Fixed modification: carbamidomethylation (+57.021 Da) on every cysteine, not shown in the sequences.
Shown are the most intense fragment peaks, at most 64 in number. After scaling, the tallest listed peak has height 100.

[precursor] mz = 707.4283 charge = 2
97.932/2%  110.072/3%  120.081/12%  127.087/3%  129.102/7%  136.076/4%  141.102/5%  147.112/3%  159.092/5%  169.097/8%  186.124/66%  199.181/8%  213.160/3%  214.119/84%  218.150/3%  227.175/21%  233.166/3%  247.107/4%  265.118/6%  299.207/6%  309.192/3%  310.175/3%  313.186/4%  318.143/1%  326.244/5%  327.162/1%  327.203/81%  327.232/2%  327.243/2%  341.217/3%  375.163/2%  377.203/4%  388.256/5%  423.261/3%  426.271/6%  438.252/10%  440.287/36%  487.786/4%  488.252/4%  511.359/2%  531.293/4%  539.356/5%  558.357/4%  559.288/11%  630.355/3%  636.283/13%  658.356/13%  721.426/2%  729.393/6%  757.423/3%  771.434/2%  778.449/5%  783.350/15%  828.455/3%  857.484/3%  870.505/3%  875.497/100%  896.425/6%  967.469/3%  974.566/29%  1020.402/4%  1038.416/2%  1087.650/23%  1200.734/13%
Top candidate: NVIIVPGYGLAVAK (firm, 99%)
Monoisotopic mass: 1412.8391 Da
Precursor error: +2.1 ppm
Assignments:
  147.112 y1
  218.150 y2
  388.256 y4
  558.357 y6
  721.426 y7
  778.449 y8
  875.497 y9
  438.252 y9^2
  974.566 y10
  487.786 y10^2
  1087.650 y11
  1200.734 y12
  214.119 b2
  327.203 b3
  440.287 b4
  539.356 b5
  129.102 y1-18
  309.192 b3-18
  310.175 b3-17
  423.261 b4-17
  186.124 a2
  299.207 a3
  511.359 a5
  199.181 internal-II-28
  213.160 internal-VI
  227.175 internal-II
  318.143 internal-PGY
  326.244 internal-VII
  341.217 internal-GLAV
  375.163 internal-PGYG
  488.252 internal-PGYGL
  559.288 internal-PGYGLA
  136.076 imm(Y)
Probable co-eluting peptide: EYDWKDSNLALFGSDTEK, 3+, precursor 706.66. Ions: y3 377.203, y6 636.283, y7 783.350, y9 967.469, b8 1038.416

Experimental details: Sample: Nematostella vectensis. Enzyme: trypsin. Instrument: Q Exactive, HCD.